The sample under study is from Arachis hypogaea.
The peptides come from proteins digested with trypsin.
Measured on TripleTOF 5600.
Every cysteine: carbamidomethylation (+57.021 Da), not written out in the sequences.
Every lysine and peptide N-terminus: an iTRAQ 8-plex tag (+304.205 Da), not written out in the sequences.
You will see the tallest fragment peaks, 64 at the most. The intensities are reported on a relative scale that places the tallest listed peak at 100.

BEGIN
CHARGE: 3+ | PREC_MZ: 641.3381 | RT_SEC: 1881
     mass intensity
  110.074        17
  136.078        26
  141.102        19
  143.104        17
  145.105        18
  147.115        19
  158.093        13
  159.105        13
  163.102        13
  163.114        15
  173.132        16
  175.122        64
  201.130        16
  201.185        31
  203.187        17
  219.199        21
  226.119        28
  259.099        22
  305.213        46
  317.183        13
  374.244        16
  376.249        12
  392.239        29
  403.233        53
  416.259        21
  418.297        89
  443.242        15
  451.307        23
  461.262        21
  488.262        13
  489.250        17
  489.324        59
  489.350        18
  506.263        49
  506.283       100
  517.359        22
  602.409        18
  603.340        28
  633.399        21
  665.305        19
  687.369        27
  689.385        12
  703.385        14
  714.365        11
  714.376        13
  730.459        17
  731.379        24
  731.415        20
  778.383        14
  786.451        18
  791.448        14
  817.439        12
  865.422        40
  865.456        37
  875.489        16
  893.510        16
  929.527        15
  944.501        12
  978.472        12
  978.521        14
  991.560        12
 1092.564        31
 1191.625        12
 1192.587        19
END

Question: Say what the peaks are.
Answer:
158.09 → y(1)-NH3
175.12 → y(1)
305.21 → whole tag
392.24 → b(1)
403.23 → y(3)
506.28 → b(2)
603.34 → b(3)
714.38 → b(4)-NH3
865.46 → y(7)
944.50 → b(6)
978.52 → y(8)
1092.56 → y(9)
1191.63 → y(10)

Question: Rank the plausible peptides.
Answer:
1. SNPQVNISLFDVER - 99%

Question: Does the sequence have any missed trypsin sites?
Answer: It has none.

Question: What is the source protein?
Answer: Actin-related protein 7 (Ahy_A03g015947, A0A445E1N6), residues 183 to 196.

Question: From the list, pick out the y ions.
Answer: y1, y3, y7, y8, y9 and y10.

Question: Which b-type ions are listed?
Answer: b1, b2, b3 and b6.